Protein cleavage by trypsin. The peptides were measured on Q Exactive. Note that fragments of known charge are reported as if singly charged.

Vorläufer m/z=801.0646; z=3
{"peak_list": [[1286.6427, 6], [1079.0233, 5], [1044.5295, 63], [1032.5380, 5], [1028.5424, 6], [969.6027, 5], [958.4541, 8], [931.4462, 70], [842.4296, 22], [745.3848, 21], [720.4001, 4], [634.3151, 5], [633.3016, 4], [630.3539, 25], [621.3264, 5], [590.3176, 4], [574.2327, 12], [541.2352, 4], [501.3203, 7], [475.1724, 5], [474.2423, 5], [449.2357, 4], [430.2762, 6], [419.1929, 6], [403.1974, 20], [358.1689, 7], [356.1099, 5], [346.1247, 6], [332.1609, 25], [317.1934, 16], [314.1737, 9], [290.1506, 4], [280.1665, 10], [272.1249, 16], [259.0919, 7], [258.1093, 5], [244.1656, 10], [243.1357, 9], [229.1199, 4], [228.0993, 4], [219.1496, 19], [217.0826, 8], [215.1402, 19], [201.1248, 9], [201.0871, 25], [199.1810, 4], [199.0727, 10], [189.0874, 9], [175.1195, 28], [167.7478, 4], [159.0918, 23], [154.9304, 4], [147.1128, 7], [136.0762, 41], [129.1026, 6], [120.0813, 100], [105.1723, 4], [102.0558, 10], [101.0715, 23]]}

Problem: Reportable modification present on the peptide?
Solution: No, there is none to report.

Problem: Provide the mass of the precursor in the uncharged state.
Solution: 2400.172 Da = 3 × (m/z − 1.00728).

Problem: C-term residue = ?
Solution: That is arginine (R).

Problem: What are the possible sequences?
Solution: DTEEVTQQIAEILEGDEALAAR - 0.99

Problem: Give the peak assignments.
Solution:
  101.0715 immonium Q
  102.0558 immonium E
  175.1195 y(1)
  189.0874 a(2)
  199.0727 b(2)-H2O
  217.0826 b(2)
  314.1737 internal IAE
  317.1934 y(3)
  346.1247 b(3)
  430.2762 y(4)
  475.1724 b(4)
  501.3203 y(5)
  574.2327 b(5)
  630.3539 y(6)
  745.3848 y(7)
  931.4462 y(9)
  1028.5424 y(19)++
  1044.5295 y(10)
  1286.6427 y(12)